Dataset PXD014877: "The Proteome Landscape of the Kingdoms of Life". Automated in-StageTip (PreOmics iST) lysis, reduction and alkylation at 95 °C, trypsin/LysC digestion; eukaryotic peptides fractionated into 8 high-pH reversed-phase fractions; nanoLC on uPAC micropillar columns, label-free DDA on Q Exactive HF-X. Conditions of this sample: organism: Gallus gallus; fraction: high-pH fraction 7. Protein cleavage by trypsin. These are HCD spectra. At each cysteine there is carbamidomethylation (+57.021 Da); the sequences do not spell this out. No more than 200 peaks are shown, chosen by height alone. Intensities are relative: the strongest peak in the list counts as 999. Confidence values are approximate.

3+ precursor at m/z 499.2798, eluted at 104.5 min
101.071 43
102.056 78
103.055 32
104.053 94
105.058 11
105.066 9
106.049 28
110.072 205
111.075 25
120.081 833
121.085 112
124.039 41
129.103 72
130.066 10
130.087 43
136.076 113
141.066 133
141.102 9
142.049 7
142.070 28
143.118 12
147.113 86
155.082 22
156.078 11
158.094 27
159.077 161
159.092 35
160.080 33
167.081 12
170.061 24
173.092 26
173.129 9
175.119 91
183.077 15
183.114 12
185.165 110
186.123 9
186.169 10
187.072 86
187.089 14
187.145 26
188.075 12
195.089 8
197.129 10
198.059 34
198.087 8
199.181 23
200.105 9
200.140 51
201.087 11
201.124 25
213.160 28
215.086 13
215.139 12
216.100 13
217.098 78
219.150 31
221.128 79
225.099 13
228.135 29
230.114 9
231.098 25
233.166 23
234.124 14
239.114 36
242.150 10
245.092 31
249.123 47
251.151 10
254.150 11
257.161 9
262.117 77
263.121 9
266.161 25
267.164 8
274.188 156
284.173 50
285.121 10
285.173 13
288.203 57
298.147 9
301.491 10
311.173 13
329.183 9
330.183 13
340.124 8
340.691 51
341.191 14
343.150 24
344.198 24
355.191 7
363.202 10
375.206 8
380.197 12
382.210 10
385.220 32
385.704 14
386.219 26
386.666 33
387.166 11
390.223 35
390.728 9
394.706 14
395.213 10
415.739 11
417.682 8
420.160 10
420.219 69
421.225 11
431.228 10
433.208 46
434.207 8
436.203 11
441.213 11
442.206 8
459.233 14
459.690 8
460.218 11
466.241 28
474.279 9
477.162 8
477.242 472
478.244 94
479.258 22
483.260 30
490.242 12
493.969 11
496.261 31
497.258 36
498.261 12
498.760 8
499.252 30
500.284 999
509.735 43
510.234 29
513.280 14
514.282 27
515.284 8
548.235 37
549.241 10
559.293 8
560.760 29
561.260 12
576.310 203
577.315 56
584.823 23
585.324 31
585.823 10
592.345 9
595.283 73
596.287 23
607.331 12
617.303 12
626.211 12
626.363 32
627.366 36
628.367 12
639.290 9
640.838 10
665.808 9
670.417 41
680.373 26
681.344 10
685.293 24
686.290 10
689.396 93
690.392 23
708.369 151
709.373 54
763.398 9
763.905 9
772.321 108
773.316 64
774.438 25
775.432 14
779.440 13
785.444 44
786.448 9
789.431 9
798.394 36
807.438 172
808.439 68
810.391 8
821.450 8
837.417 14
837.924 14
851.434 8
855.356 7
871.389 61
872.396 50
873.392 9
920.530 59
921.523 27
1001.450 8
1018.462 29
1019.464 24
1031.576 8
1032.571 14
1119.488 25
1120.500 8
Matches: {"TQIHDIVLVGGSTR": "almost certain"}
Bonds covered: 9 of 13; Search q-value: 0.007
Peak identities:
- 101.07: Q immonium
- 110.07: H immonium
- 111.08: H immonium M+1
- 158.09: y1-NH3
- 175.12: y1
- 230.11: b2
- 298.15: b5^2
- 363.20: y3
- 395.21: b7-H2O^2
- 420.22: y4
- 421.23: y4 M+1
- 459.23: y5-H2O
- 460.22: y5-NH3
- 477.24: y5
- 478.24: y5 M+1
- 576.31: y6
- 577.32: y6 M+1
- 595.28: b5
- 596.29: b5 M+1
- 680.37: a6
- 689.40: y7
- 708.37: b6
- 709.37: b6 M+1
- 779.44: a7
- 789.43: b7-H2O
- 807.44: b7
- 808.44: b7 M+1
- 920.53: b8
Apparently also in the isolation window: FNLTFVSHDGNDK [z=3] - y1 147.11, b2 262.12, b3 375.21, y4 433.21, y5 548.24, y6 685.29, y7 772.32, y8 871.39, y9 1018.46